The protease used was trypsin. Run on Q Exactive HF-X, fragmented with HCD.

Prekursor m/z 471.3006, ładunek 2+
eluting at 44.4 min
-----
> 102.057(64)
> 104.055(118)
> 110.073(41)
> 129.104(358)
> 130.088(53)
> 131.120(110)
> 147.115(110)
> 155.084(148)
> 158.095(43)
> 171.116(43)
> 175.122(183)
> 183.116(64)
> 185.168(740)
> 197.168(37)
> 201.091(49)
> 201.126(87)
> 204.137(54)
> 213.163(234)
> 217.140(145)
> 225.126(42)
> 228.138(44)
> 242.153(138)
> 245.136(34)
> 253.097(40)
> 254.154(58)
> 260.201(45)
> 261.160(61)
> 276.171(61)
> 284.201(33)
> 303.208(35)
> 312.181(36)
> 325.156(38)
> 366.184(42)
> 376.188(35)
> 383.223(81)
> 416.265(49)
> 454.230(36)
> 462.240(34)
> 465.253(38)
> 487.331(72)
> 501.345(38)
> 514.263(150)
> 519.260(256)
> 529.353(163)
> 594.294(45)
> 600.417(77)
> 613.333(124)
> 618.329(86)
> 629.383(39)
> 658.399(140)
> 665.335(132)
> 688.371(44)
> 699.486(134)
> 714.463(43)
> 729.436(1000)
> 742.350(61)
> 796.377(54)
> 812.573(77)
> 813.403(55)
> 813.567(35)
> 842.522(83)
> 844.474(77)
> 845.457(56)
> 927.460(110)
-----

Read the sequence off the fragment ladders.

For precursor m/z 471.3006 and charge 2+: neutral mass 940.587 Da.

y ladder as read from the C-terminus, with water plus a proton (19.018) as the base:
y1 175.122: +156.104 = R
y3 416.265: +241.143 = maybe L/I + Q; order not shown
y4 529.353: +113.088 = L/I
y5 658.399: +129.046 = E
y6 729.436: +71.037 = A
y7 842.522: +113.086 = L/I
Between the last y ion and the whole peptide (MH+): 99.07 = V

Series: b; read from: N-terminus; start: a proton (1.007):
b2 213.163: +212.156 = maybe L/I + V; order not shown
b3 284.201: +71.038 = A

These singly charged ions give only part of the sequence: VLAEL[gap 241.143]R. Each L may be isoleucine.

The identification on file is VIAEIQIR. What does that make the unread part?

241.143 Da is QI, whose residues add up to 241.143.
Calculated mass 940.571 Da; observed 940.587 Da.

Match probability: 99%
What each peak is: 102.057 (immonium E); 158.095 (y1-NH3); 175.122 (y1); 185.168 (a2); 213.163 (b2); 284.201 (b3); 416.265 (y3); 529.353 (y4); 658.399 (y5); 729.436 (y6); 842.522 (y7)
Apparently also in the isolation window: HDIVEAMVGGETR, 3+, precursor 471.90. Ions: 253.097 (b2); 276.171 (y2); 366.184 (b3); 462.240 (y4); 465.253 (b4); 519.260 (y5); 594.294 (b5); 618.329 (y6); 665.335 (b6); 796.377 (b7)